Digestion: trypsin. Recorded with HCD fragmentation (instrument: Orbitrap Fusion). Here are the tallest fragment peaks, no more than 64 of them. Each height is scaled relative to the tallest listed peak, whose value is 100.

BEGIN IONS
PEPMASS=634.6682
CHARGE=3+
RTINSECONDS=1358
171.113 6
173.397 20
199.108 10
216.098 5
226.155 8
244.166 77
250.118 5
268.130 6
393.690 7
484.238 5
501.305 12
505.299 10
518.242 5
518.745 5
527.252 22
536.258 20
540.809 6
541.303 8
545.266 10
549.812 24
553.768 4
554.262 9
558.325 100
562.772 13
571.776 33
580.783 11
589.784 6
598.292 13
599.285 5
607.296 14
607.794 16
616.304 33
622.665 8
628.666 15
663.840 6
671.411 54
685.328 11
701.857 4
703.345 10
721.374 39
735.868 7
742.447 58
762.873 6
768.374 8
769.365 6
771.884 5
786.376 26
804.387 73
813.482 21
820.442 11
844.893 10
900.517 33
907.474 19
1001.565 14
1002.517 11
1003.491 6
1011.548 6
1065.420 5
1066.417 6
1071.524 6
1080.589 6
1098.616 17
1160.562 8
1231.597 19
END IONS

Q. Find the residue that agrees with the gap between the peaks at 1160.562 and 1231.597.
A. Delta = 71.035; match: alanine (A) (residue mass 71.037).

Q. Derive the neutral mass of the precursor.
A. Multiplying (m/z − 1.00728) by 3 gives a neutral mass of 1900.983 Da.

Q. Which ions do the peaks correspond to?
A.
m/z 171.113: internal LG
m/z 199.108: b2-NH3+
m/z 216.098: internal QS
m/z 226.155: y2-H2O+
m/z 244.166: y2+
m/z 393.690: b8-H2O++
m/z 501.305: y5+
m/z 527.252: b5-H2O+
m/z 536.258: b11-H2O++
m/z 540.809: y12-H2O++
m/z 541.303: y6-NH3+
m/z 545.266: b5+
m/z 549.812: y12++
m/z 558.325: y6+
m/z 571.776: b12-H2O++
m/z 580.783: b12++
m/z 598.292: b6-H2O+
m/z 599.285: b6-NH3+
m/z 607.296: b13-H2O++
m/z 607.794: b13-H2O++ M+1
m/z 616.304: b6+
m/z 628.666: parent-H2O+++
m/z 663.840: b14-H2O++
m/z 671.411: y7+
m/z 685.328: b7-H2O+
m/z 703.345: b7+
m/z 735.868: b16-H2O++
m/z 742.447: y8+
m/z 786.376: b8-H2O+
m/z 804.387: b8+
m/z 813.482: y9+
m/z 900.517: y10+
m/z 1001.565: y11+
m/z 1098.616: y12+
m/z 1160.562: b12+
m/z 1231.597: b13+

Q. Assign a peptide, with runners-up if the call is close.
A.
  KSNQSASTPTSAALGSAVPK 0.99

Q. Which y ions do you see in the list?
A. y2, y5, y6, y7, y8, y9, y10, y11 and y12.

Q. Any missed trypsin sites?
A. 1 missed: after K1.